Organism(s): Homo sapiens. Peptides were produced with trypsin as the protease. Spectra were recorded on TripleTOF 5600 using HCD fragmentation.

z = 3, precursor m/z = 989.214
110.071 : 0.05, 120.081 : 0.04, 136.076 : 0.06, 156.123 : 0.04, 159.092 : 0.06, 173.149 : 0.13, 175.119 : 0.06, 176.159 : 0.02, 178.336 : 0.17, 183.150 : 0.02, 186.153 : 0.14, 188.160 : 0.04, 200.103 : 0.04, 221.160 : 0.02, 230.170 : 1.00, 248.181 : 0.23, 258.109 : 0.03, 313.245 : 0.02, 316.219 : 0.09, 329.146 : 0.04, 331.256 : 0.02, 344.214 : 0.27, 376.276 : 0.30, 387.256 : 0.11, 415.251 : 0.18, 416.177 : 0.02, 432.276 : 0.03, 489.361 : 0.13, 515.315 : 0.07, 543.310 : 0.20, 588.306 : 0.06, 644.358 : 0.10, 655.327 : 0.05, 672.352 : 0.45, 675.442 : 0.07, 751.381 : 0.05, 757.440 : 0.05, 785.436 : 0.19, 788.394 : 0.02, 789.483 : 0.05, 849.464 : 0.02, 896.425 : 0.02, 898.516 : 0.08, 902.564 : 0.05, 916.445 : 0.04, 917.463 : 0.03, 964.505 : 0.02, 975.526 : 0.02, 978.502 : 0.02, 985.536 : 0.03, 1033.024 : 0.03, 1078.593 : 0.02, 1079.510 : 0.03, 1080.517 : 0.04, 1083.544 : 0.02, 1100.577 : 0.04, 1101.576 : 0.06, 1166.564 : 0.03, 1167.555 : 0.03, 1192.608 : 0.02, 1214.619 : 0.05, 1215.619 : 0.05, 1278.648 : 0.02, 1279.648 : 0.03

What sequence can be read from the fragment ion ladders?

The precursor sits at m/z 989.214 with charge 3+, so the neutral mass is 2964.620 Da.

The y series is read from the C-terminus and starts from water plus a proton (19.018):
y1 376.276: +357.258 = K(+229.16)
y2 489.361: +113.085 = L/I
y3 675.442: +186.081 = W
y4 789.483: +114.041 = N
y5 902.564: +113.081 = L/I
From the last y ion up to MH+: 2063.06 = a gap (residues unknown)

b ladder as read from the N-terminus, with a proton (1.007) as the base:
b1 344.214: +343.207 = N with the terminal +229.16
b2 415.251: +71.037 = A
b3 543.310: +128.059 = Q
b4 672.352: +129.042 = E
b5 785.436: +113.084 = L/I
b6 898.516: +113.080 = L/I
b8 1100.577: +202.061 = perhaps A + M, or D + S (order unknown)
b9 1214.619: +114.042 = N

Joining the ladders at b 1214.619 and y 902.564: 849.45 = a gap (residues unknown)

These singly charged ions give only part of the sequence: [TMT6plex]-NAQELL<202.061>N<849.45>LNWLK[TMT6plex]. Any L could be I.

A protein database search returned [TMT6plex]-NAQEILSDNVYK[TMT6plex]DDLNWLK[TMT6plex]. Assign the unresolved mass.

202.061: SD, 202.059 by calculation
849.45: VYK[TMT6plex]DD, 849.444 by calculation
Its calculated mass is 2964.617 Da, and the precursor gives 2964.620.

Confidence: very strong, 99%
Annotation: immonium Y = 136.08; immonium W = 159.09; AQ internal = 200.10; tag ion = 230.17; QE internal = 258.11; a1 = 316.22; AQE internal = 329.15; b1 = 344.21; y1 = 376.28; a2 = 387.26; b2 = 415.25; SDNV internal = 416.18; y2 = 489.36; a3 = 515.32; b3 = 543.31; a4 = 644.36; b4-NH3 = 655.33; b4 = 672.35; y3 = 675.44; YK[TMT6plex]DD internal = 751.38; a5 = 757.44; b5 = 785.44; y4 = 789.48; b6 = 898.52; y5 = 902.56; b8-NH3 = 1083.54; b8 = 1100.58; b9 = 1214.62; b9 M+1 = 1215.62